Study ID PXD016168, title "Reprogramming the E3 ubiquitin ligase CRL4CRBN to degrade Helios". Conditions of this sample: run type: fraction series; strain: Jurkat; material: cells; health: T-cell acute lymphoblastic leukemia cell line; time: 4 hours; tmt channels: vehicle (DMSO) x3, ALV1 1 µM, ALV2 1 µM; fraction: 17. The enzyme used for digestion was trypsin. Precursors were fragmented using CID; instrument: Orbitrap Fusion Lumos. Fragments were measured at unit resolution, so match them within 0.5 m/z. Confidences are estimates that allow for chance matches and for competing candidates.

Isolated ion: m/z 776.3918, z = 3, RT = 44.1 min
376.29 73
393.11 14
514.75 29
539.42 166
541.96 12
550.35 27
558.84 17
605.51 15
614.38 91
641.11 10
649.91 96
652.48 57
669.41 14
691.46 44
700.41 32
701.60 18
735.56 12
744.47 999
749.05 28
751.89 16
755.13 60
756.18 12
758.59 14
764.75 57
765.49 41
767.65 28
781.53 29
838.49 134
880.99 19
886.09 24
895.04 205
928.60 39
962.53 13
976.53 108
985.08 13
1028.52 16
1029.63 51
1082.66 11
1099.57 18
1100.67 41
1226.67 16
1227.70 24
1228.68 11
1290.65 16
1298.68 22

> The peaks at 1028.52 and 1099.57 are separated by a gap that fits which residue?
Observed difference: 71.05. Matching residue: alanine (A). Residue mass: 71.04.

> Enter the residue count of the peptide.
17 amino acid residues.

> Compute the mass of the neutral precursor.
Subtract 1.00728 from the m/z and multiply the result by 3: 2326.154 Da.

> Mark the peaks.
376.29 = y1 +K(tmt) | 539.42 = y2 +Y | 652.48 = y3 +L | 781.53 = y4 +E | 928.60 = y5 +M(ox) | 1029.63 = y6 +T | 1100.67 = y7 +A | 1028.52 = b8 | 514.75 = b8 2+ | 1099.57 = b9 +A | 550.35 = b9 2+ | 1227.70 = b10 +Q | 614.38 = b10 2+ | 1298.68 = b11 +A | 649.91 = b11 2+ | 700.41 = b12 2+ +T | 838.49 = b14 2+ +M(ox)E | 895.04 = b15 2+ +L | 976.53 = b16 2+ +Y | 691.46 = b12-H2O 2+ | 886.09 = b15-H2O 2+

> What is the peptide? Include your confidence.
(tmt)-SGHSSVEDAQATM(ox)ELYK(tmt)
Est. probability: 0.99

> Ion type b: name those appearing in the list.
b8, b9, b10, b11, b12, b14, b15 and b16.

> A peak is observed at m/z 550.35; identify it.
Peak m/z 550.35 -> b9 2+: the first 9 residues (SGHSSVEDA), charge 2+.